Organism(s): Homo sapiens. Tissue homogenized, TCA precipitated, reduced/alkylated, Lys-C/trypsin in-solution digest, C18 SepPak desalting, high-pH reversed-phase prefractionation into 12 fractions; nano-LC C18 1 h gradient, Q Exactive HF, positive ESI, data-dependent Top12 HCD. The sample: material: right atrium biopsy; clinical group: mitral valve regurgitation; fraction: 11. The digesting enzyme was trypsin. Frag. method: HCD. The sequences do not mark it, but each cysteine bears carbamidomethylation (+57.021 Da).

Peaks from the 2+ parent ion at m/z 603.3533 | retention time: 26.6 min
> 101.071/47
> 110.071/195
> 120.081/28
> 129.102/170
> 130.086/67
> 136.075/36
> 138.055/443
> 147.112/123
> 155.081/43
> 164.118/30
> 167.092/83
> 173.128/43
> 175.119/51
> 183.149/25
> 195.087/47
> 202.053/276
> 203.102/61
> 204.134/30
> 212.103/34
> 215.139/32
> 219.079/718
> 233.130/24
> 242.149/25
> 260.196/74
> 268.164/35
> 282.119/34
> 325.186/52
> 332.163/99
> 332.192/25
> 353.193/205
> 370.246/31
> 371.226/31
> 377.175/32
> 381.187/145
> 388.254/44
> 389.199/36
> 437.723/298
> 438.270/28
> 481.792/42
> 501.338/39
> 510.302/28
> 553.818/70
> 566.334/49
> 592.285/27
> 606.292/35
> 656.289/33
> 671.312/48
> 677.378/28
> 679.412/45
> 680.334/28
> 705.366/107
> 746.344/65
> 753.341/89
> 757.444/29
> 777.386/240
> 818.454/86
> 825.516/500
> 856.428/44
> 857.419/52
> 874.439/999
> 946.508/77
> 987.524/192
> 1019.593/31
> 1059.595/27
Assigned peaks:
147.112	y1
260.196	y2
388.254	y3
501.338	y4
825.516	y7
481.792	y8(2+)
1019.593	y9
510.302	y9(2+)
553.818	y10(2+)
381.187	b4
592.285	b6
705.366	b7
818.454	b8
946.508	b9
1059.595	b10
129.102	y1-18
130.086	y1-17
370.246	y3-18
371.226	y3-17
353.193	a4
282.119	int. SGH
325.186	int. PNI
438.270	int. PNII
679.412	int. PNIIQL
101.071	Imm-Q
110.071	Imm-H
Top candidate: VSGHPNIIQLK
ID confidence: high, 99%
Not ruled out: none in contention
Mods: none; Molecular formula: C54H92N16O15; Precursor mass error: -0.6 ppm; Backbone bonds with an ion: 9 of 10; Protein: Phosphorylase b kinase gamma catalytic chain, skeletal muscle/heart isoform (PHKG1, Q16816); Position in protein: 81-91; Neutral mass: 1204.692 Da
Probably mixed in: AM[+15.9949]LPPNSFQGK [z=2] - y2 204.134, b2 219.079, b3 332.163, y3 332.192, y6 680.334, y7 777.386, y8 874.439, y9 987.524